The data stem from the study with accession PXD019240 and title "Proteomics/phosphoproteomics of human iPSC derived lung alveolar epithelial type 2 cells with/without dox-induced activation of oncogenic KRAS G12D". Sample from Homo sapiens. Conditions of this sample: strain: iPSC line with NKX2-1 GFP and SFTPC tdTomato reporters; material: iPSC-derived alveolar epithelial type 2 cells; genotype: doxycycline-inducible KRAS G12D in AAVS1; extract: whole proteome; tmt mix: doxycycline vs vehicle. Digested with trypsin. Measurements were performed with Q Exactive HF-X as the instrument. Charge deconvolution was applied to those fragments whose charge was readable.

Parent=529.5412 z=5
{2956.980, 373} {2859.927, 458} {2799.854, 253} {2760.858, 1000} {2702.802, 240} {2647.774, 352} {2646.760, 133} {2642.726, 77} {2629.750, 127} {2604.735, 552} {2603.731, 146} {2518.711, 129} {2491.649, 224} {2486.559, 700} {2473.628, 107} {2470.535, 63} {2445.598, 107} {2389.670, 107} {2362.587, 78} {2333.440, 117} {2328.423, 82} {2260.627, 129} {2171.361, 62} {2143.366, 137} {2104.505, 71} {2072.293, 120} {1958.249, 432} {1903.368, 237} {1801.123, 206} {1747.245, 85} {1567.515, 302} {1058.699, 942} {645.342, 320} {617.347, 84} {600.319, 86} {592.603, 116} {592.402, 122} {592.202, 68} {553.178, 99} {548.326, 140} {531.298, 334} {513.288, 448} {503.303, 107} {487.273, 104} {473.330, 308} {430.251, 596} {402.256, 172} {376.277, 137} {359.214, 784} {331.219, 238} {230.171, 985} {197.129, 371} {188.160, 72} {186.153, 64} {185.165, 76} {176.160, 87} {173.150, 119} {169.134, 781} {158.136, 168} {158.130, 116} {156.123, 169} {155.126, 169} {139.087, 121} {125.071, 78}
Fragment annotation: y1 +K[TMT6plex] (376.28), y2 +P (473.33), b9 (1958.25), b10 +N (2072.29), b11 +V (2171.36), a11 (2143.37), cleaved tag (230.17)
Best candidate: [TMT6plex]-K[TMT6plex]LETTK[TMT6plex]K[TMT6plex]PDNVPK[TMT6plex]
Confidence: highly likely
Monoisotopic mass: 2642.6709 Da
Share of listed intensity explained: 14%
Cleavages seen: 4 of 12
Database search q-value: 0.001
Source protein: E3 ubiquitin-protein ligase BRE1A (RNF20, Q5VTR2)
Residues: 892-904
Residues the ladder does not order: K1-D9